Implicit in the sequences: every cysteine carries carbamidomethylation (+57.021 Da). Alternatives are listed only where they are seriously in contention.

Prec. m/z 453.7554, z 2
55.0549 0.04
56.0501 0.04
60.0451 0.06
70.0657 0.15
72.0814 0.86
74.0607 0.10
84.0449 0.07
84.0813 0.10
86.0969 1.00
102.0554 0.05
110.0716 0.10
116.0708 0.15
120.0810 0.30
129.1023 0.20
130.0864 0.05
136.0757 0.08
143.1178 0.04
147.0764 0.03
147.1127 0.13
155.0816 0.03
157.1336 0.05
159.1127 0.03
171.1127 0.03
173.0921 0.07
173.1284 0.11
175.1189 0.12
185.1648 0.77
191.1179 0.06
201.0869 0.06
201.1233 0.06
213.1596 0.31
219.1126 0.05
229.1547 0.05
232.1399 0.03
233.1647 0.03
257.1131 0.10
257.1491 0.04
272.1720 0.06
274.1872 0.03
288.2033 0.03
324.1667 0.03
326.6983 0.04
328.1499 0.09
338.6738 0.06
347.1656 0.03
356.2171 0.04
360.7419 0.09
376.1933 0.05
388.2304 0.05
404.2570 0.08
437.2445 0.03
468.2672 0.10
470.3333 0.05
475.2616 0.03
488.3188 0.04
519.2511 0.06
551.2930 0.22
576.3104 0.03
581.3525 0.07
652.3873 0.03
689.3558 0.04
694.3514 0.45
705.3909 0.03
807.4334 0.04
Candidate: VLE[+14.0157]YNVR (confidence 90%)
Modified residues: methylation on E3
Chemical formula: C41H67N11O12
Precursor mass error: -0.9 ppm
Matched intensity: 55%
Bond coverage: 6 of 6
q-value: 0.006
From protein: Bifunctional purine biosynthetic protein ADE5,7 (ADE57, J9VYP5)
Taxon: Cryptococcus neoformans
Order not shown by the fragments: none
Matched peaks:
- V immonium, 72.0814
- L/I immonium, 86.0969
- Y immonium, 136.0757
- y1, 175.1189
- a2, 185.1648
- b2, 213.1596
- LE[+14.0157]-28 internal, 229.1547
- LE[+14.0157] internal, 257.1491
- y2, 274.1872
- y5-18^2, 338.6738
- b3, 356.2171
- y3, 388.2304
- y4, 551.2930
- y5, 694.3514
- y6, 807.4334

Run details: Source organism: Cryptococcus neoformans VNI. The sample: strain: clinical isolate 2807 (VNI); material: cytoplasmic protein extract of yeast cells; medium: minimal medium. Protease: trypsin. Acquisition instrument: Q Exactive HF.